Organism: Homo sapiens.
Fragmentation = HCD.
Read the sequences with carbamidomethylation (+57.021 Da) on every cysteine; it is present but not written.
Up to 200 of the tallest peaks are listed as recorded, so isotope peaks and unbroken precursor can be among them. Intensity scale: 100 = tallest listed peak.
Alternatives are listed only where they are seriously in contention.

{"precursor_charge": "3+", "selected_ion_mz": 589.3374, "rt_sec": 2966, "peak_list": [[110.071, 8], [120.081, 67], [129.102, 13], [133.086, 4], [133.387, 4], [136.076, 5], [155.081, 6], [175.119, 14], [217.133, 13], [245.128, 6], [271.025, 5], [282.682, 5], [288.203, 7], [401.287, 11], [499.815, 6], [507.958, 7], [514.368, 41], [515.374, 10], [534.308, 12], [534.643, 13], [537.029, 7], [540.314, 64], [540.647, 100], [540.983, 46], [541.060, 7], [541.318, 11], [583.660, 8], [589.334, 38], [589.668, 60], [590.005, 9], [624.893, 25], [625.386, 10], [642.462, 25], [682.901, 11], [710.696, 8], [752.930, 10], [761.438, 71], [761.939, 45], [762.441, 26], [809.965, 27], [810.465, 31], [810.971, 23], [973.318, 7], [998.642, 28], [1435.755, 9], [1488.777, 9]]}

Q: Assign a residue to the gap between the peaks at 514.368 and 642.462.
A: Taking the difference yields 128.094, in agreement with lysine (K), residue mass 128.095.

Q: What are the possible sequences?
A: FPGTDHIDQLKLILR, probability 0.99

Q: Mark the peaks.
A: 110.071 -> Imm-H, 120.081 -> Imm-F, 155.081 -> int. PG, 175.119 -> y1, 217.133 -> a2, 245.128 -> b2, 288.203 -> y2, 401.287 -> y3, 499.815 -> y8++, 507.958 -> y13+++, 514.368 -> y4, 515.374 -> y4 isotope, 540.314 -> y14+++, 540.647 -> y14+++ isotope, 540.983 -> y14+++ 2nd isotope, 541.318 -> y14+++ 3rd isotope, 583.660 -> p-NH3+++, 589.334 -> p+++, 589.668 -> p+++ isotope, 590.005 -> p+++ 2nd isotope, 624.893 -> y10++, 642.462 -> y5, 752.930 -> y13-NH3++, 761.438 -> y13++, 761.939 -> y13++ isotope, 762.441 -> y13++ 2nd isotope, 809.965 -> y14++, 810.465 -> y14++ isotope, 810.971 -> y14++ 2nd isotope, 998.642 -> y8